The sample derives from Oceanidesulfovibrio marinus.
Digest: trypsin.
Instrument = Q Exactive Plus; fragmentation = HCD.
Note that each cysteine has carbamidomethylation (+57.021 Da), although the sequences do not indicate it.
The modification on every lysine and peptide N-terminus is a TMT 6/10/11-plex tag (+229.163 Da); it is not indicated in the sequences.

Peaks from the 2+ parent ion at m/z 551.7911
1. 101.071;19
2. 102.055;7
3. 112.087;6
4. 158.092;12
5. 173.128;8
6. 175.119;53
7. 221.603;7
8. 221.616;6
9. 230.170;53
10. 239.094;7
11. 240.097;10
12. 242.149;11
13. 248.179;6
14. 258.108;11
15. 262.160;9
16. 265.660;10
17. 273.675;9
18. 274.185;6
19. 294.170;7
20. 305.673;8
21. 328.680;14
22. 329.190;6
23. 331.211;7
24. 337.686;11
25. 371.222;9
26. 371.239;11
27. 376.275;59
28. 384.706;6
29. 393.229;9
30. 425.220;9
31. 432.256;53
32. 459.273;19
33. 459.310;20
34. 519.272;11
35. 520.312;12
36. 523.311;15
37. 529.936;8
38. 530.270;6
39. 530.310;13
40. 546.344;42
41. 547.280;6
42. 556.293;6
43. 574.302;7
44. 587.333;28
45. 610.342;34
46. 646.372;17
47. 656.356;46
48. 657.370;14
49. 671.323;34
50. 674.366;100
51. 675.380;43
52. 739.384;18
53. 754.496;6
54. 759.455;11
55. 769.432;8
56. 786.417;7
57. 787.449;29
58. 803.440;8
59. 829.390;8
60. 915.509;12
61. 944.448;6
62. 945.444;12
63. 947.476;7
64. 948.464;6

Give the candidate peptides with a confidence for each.
YYN[Deamidated]GTVR - high, 95%

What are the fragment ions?
R-NH3 immonium at 112.087, y1-NH3 at 158.092, y1 at 175.119, intact tag at 230.170, y2 at 274.185, b1 at 393.229, y4 at 432.256, y5 at 547.280, b2 at 556.293, b3 at 671.323, b5 at 829.390

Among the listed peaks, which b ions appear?
b1, b2, b3 and b5.

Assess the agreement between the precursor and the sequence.
The computed m/z is 551.7902; the error is therefore +1.7 ppm.

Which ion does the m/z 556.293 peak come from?
It is b2 at m/z 556.293: the first 2 residues (YY), charge 1+.